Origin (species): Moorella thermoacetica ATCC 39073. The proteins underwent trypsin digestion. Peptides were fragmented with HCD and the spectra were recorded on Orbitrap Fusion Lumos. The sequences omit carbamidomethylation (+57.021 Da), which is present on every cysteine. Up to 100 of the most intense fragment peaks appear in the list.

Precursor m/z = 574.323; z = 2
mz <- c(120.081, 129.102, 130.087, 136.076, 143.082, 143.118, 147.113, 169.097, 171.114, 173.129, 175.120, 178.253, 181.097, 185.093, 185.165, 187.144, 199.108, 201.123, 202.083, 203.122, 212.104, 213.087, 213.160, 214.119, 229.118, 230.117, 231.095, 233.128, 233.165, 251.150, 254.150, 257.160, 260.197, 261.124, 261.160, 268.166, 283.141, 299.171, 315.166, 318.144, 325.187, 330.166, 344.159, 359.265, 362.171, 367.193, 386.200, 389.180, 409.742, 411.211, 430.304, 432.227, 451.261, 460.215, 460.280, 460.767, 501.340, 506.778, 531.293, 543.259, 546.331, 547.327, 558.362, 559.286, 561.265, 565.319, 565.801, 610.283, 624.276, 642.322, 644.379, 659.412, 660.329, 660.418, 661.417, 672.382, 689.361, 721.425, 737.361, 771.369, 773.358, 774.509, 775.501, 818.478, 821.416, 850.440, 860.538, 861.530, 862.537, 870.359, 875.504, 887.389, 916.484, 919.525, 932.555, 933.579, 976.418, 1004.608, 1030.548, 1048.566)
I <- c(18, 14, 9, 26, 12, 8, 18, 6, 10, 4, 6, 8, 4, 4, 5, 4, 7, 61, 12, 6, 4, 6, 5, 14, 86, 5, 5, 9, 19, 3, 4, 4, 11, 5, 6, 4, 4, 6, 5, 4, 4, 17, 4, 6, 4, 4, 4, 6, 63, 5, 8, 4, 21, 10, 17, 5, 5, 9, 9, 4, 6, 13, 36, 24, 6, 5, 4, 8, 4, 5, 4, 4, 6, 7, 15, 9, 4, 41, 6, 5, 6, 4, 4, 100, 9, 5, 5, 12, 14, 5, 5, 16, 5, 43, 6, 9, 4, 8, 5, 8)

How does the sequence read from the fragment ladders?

The precursor m/z of 574.323 at charge 2+ translates to a neutral mass of 1146.631 Da.

Starting from water plus a proton (19.018), the y series reads from the C-terminus:
y1 147.113: +128.095 = K
y2 260.197: +113.084 = L/I
y3 359.265: +99.068 = V
y4 430.304: +71.039 = A
y5 501.340: +71.036 = A
y6 558.362: +57.022 = G
y7 721.425: +163.063 = Y
y8 818.478: +97.053 = P
y9 919.525: +101.047 = T
y10 1048.566: +129.041 = E
Gap between the last y ion and the whole peptide (MH+): 99.07 = V

b series | from N-terminus | start H+ (1.007):
b2 229.118: +228.111 = tentatively D + L/I, or E + V, or M + P, order unknown
b3 330.166: +101.048 = T

It matches VETPYGAAVLK, which is 1146.628 Da by calculation. The ladders do not distinguish L from I.

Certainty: 0.99
Identified fragments: y1-H2O (129.102), y1-NH3 (130.087), Y immonium (136.076), int(AA) (143.082), int(AV-CO) (143.118), y1 (147.113), int(AV) (171.114), int(TP-H2O) (181.097), int(VL-CO) (185.165), int(TP) (199.108), a2 (201.123), int(VL) (213.160), b2 (229.118), int(PY-CO) (233.128), y2 (260.197), int(PY) (261.124), int(GAAV) (299.171), int(PYG) (318.144), b3 (330.166), int(TPY-H2O) (344.159), y3 (359.265), int(TPY) (362.171), int(PYGA) (389.180), y8 2+ (409.742), y4 (430.304), y9-H2O 2+ (451.261), y5 (501.340), y6 (558.362), int(PYGAAV) (559.286), p-H2O 2+ (565.319), y7 (721.425), b8-H2O (771.369), y8 (818.478), y9 (919.525), y10-H2O (1030.548), y10 (1048.566)